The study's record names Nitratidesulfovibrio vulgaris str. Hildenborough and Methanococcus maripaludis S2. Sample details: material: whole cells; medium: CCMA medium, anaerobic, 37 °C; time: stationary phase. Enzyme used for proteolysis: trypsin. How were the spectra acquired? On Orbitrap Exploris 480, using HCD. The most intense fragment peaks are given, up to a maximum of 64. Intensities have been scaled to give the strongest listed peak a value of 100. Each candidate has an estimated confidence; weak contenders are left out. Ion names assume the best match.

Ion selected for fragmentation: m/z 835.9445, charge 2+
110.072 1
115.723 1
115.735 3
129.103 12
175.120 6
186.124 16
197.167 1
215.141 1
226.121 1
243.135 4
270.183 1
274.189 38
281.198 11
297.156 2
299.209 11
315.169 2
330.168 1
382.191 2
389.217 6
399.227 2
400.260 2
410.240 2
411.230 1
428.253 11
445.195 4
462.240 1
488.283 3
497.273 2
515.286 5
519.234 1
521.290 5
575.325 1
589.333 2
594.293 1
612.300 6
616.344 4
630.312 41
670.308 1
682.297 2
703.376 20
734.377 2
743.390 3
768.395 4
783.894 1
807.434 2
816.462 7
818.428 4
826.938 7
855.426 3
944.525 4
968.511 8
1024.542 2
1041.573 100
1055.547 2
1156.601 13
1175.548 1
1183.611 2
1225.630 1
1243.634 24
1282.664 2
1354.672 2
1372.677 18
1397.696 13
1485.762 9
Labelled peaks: 175.12 is y1; 186.12 is b2; 215.14 is internal-LE-CO; 226.12 is internal-PQ; 243.14 is internal-LE; 274.19 is y2; 281.20 is b3-H2O; 297.16 is internal-SQV-H2O; 299.21 is b3; 315.17 is internal-SQV; 330.17 is internal-LES; 389.22 is y3; 400.26 is a4; 410.24 is b4-H2O; 411.23 is b4-NH3; 428.25 is b4; 445.20 is internal-LESD; 488.28 is y4; 497.27 is b5-H2O; 515.29 is b5; 521.29 is y9++; 612.30 is b6-H2O; 616.34 is y5; 630.31 is b6; 703.38 is y6; 734.38 is y13-H2O++; 743.39 is y13++; 807.43 is y14++; 816.46 is y7; 826.94 is precursor-H2O++; 855.43 is b8; 944.53 is y8; 968.51 is b9; 1024.54 is y9-NH3; 1041.57 is y9; 1055.55 is b10; 1156.60 is y10; 1183.61 is b11; 1225.63 is y11-H2O; 1243.63 is y11; 1282.66 is b12; 1354.67 is y12-H2O; 1372.68 is y12; 1397.70 is b13; 1485.76 is y13
Peptide: GKLESDPQISQVDVR
Match confidence: confident, 99%
PTMs: none; Formula: C70H119N21O26; Mass error: +6.5 ppm; Share of listed intensity explained: 90%; Organism: Nitratidesulfovibrio vulgaris; Neutral mass: 1669.874 Da; Residues whose order the peaks leave open: none